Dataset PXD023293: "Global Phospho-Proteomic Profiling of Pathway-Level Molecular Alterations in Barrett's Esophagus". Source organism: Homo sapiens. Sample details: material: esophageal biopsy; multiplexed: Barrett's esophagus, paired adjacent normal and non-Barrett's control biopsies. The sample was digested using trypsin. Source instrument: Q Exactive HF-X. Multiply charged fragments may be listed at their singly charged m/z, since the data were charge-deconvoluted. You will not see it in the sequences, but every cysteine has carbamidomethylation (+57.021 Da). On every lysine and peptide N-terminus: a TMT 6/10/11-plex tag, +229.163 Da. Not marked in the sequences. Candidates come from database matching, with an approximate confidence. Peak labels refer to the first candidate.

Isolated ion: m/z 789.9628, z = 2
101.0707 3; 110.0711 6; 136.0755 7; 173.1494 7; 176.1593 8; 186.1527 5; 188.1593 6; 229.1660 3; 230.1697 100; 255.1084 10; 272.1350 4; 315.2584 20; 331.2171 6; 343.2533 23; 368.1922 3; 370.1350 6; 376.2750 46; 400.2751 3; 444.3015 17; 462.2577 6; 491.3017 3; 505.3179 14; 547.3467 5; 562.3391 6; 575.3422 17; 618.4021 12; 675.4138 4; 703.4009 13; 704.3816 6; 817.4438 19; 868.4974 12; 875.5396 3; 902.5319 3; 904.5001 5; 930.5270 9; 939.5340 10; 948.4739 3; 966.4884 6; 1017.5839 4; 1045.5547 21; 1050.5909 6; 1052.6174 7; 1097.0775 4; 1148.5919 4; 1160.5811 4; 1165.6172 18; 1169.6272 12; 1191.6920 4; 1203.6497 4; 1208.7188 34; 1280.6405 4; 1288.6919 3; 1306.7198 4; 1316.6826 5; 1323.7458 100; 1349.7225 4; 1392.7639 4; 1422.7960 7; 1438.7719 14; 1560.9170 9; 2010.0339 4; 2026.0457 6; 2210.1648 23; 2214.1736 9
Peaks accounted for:
mz,ion
230.1697,intact tag
331.2171,b1
376.2750,y1
462.2577,b2
491.3017,y2
547.3467,a3
562.3391,y3
575.3422,b3
704.3816,b4
875.5396,y6
904.5001,b6
1017.5839,b7
1203.6497,b9
First choice: TMLESLIADK, near certain
Mods: only the fixed ones; Monoisotopic mass: 1577.9104 Da; Intensity explained: 28%; Bonds covered: 8 of 9; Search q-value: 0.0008; Measured neutral mass: 1577.911 Da; Order not shown by the fragments: S5-L6